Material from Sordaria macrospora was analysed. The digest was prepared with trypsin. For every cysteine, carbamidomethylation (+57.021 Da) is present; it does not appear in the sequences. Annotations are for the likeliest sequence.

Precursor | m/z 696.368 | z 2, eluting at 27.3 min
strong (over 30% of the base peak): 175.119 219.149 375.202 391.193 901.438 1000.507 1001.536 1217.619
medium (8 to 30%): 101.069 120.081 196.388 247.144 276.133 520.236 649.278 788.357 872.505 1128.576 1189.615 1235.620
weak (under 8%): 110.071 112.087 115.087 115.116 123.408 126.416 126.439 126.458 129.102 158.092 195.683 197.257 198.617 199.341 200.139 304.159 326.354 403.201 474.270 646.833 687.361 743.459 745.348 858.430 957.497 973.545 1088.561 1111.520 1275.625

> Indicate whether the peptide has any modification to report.
No, none.

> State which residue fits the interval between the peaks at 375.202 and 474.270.
It works out to 99.068, which fits valine (V) (residue mass 99.068).

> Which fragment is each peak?
101.07  Imm-Q
112.09  Imm-R-NH3
120.08  Imm-F
158.09  y1-NH3
175.12  y1
219.15  a2
247.14  b2
276.13  internal FQ
304.16  y2
375.20  b3
391.19  y3
474.27  b4
520.24  y4
646.83  y10++
649.28  y5
687.36  precursor-H2O++
743.46  b6
788.36  y6-NH3
872.51  b7
901.44  y7-NH3
973.55  a8
1000.51  y8-NH3
1001.54  b8
1088.56  b9
1128.58  y9-NH3
1189.62  a10
1217.62  b10
1275.63  y10-NH3

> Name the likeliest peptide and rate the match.
VFQVLREESER
Match confidence: 99%

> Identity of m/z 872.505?
The ion b7 gives the peak at m/z 872.505; it corresponds to the first 7 residues (VFQVLRE), charge 1+.

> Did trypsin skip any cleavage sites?
The sequence shows 1: after R6.

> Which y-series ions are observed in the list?
y1, y2, y3, y4, y5 and y10.

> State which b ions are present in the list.
b2, b3, b4, b6, b7, b8, b9 and b10.